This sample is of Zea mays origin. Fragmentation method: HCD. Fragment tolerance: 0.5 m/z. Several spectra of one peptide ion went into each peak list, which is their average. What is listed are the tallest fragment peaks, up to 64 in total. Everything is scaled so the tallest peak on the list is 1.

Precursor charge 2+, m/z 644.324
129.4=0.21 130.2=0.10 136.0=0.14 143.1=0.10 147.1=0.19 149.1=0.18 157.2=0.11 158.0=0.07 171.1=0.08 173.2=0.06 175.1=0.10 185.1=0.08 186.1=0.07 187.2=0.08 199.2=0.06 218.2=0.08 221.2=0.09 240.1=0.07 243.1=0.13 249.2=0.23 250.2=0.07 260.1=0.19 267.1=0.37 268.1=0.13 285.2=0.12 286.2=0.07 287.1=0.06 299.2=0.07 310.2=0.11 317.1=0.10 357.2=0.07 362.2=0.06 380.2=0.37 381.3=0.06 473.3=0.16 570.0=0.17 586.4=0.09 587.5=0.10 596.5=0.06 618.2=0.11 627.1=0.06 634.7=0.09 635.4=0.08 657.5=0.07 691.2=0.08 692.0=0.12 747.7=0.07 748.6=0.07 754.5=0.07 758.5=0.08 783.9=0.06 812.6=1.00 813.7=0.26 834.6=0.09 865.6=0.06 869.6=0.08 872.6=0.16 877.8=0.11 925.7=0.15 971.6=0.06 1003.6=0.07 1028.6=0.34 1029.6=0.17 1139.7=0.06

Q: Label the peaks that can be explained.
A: 147.1 -> y(1), 310.2 -> y(2), 473.3 -> y(3), 586.4 -> y(4), 657.5 -> y(5), 758.5 -> y(6), 872.6 -> y(7), 971.6 -> y(8), 1028.6 -> y(9), 260.1 -> b(2), 317.1 -> b(3), 1139.7 -> y(10)-NH3, 570.0 -> y(10)-H2O^2, 243.1 -> b(2)-NH3, 299.2 -> b(3)-H2O, 635.4 -> precursor-H2O^2, 1029.6 -> y(9) isotope

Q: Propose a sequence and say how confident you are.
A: MQGVNTALYYK
Reliability: 99%

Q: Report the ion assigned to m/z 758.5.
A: m/z 758.5 is assigned as y(6), that is, the last 6 residues (TALYYK), charge 1+.

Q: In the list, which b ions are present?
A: b2 and b3.

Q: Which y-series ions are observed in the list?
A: y1, y2, y3, y4, y5, y6, y7, y8 and y9.